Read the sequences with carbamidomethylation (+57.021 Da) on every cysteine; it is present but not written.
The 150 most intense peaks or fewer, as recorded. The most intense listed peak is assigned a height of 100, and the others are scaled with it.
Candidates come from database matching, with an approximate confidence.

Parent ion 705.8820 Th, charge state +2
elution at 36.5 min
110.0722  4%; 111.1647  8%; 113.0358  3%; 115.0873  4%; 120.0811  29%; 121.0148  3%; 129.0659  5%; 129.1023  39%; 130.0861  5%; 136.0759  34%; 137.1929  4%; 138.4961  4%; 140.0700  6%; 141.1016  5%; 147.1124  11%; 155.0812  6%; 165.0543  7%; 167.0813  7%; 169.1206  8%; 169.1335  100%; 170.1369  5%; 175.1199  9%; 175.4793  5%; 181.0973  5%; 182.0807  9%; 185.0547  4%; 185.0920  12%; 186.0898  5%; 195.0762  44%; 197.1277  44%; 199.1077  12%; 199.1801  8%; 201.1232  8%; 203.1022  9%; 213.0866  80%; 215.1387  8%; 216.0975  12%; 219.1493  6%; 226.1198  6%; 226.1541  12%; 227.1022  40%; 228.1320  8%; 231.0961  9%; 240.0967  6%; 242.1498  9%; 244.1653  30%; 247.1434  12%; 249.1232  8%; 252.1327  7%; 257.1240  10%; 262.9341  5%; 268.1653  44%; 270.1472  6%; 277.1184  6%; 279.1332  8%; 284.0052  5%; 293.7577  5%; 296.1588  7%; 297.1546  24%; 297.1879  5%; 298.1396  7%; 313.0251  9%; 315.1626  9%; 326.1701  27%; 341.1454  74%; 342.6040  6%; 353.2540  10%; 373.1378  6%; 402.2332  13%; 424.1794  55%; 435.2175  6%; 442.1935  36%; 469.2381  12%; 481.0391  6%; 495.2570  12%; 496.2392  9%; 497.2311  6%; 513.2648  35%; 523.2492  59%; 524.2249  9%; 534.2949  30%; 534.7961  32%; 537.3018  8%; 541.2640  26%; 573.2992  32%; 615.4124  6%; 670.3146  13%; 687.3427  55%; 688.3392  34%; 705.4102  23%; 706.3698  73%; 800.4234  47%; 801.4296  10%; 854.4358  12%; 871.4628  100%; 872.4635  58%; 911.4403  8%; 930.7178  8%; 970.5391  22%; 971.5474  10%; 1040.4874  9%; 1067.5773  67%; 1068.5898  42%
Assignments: 871.4628: y9, 213.0866: b2-H2O, 1067.5773: y11, 872.4635: y9 M+1, 687.3427: y7, 800.4234: y8, 268.1653: int. PVA, 1068.5898: y11 M+1, 129.1023: y1-H2O, 573.2992: y6, 534.7961: y11++ M+1, 534.2949: y11++, 326.1701: b3-H2O, 970.5391: y10, 402.2332: y4, 670.3146: y7-NH3, 854.4358: y9-NH3, 147.1124: y1, 801.4296: y8 M+1, 971.5474: y10 M+1, 231.0961: b2, 203.1022: a2, 130.0861: y1-NH3
Best candidate: ETLPVAINGNGPTK
Match confidence: very likely
Next best: none found
Chemical formula: C61H103N17O21 | Calculated monoisotopic mass: 1409.7514 Da | Precursor mass error: -1.4 ppm | Bonds covered: 9 of 13 | Protein: Procollagen-lysine,2-oxoglutarate 5-dioxygenase 2 (PLOD2, O00469) | Location: 246-259 | Species: Homo sapiens | Measured neutral mass: 1409.749 Da

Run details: Sample origin: Homo sapiens. These are HCD spectra.